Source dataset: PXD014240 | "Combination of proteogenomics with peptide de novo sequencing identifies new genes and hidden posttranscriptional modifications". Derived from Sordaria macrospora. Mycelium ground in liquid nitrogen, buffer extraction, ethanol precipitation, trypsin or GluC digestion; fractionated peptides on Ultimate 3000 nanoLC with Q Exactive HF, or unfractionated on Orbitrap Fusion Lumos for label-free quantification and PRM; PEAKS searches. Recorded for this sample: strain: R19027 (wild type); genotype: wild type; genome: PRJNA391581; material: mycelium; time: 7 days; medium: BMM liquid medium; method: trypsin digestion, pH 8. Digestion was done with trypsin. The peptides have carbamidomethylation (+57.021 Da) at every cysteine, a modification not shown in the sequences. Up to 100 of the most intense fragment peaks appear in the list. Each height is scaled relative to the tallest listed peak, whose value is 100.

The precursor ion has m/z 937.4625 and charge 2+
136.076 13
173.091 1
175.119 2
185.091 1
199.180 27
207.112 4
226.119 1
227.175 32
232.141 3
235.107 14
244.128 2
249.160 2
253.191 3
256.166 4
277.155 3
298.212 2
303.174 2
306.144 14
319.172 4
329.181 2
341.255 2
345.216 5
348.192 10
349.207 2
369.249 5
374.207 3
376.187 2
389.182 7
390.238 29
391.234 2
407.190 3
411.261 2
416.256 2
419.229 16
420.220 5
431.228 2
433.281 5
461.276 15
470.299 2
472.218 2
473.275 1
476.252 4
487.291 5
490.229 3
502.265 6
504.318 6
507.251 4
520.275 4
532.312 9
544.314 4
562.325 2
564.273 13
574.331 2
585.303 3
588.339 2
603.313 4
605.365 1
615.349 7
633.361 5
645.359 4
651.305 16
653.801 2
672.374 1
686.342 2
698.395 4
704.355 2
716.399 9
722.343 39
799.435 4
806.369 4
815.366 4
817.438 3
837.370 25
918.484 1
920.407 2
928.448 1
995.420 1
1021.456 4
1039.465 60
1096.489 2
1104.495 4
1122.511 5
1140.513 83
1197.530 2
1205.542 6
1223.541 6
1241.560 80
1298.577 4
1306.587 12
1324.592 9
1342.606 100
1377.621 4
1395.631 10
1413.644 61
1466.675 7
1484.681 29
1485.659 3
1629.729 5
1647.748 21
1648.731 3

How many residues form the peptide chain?
Residues: 19.

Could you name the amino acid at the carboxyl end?
Arginine, R.

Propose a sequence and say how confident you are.
LIYAATTTTTDASGSTSGR
P(correct): 99%

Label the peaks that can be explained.
1342.606: y14
1140.513: y12
1241.560: y13
1413.644: y15
1039.465: y11
722.343: y8
227.175: b2
1484.681: y16
390.238: b3
199.180: a2
837.370: y9
1647.748: y17
651.305: y7
419.229: internal IYAA
461.276: b4
235.107: internal YA
306.144: internal YAA
136.076: imm(Y)
564.273: y6
1395.631: y15-H2O
348.192: internal IYA
532.312: b5
716.399: b7-H2O
1324.592: y14-H2O
615.349: b6-H2O
1466.675: y16-H2O
504.318: a5
1223.541: y13-H2O
633.361: b6
420.220: y4
1122.511: y12-H2O
433.281: a4
1629.729: y17-H2O
319.172: y3
507.251: y5
1021.456: y11-H2O
815.366: y17-H2O(2+)
207.112: internal YA-CO
407.190: internal YAAT
817.438: b8-H2O
490.229: y5-NH3
232.141: y2
277.155: internal IY
920.407: y10-H2O
175.119: y1
249.160: internal IY-CO
244.128: internal AAT
173.091: internal AT
226.119: internal AAT-H2O
928.448: p-H2O(2+)
918.484: b9-H2O
605.365: a6

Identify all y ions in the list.
y1, y2, y3, y4, y5, y6, y7, y8, y9, y11, y12, y13, y14, y15, y16 and y17.